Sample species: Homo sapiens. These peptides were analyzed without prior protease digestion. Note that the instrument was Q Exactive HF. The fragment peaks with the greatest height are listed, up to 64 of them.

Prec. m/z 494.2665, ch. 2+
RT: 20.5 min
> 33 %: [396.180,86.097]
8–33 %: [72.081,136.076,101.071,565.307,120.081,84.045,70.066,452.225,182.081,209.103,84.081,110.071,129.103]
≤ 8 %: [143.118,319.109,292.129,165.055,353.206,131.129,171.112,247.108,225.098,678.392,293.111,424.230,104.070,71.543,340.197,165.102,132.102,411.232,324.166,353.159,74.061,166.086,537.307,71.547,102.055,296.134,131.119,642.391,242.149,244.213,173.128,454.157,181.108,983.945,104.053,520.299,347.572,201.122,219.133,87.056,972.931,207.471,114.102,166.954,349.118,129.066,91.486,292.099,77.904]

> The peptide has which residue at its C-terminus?
Tyrosine, i.e. Y.

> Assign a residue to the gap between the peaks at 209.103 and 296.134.
Difference 87.031, in line with serine (S) (residue mass 87.032).

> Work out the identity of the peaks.
ion	m/z
y1	182.081
b2	209.103
b3	296.134
b4	353.159
b5	452.225
b6	565.307
b7	678.392
y2-H2O	292.129
y2-NH3	293.111
a2	181.108
a5	424.230
imm(V)	72.081
imm(Q-NH3)	84.045
imm(L/I)	86.097
imm(Q)	101.071
imm(H)	110.071
imm(Y)	136.076

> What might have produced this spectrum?
AHSGVLLQY [firm]

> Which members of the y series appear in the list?
y1.

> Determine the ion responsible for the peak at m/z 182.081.
The peak at m/z 182.081 comes from y1, that is, the last residue (Y), charge 1+.

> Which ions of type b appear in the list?
b2, b3, b4, b5, b6 and b7.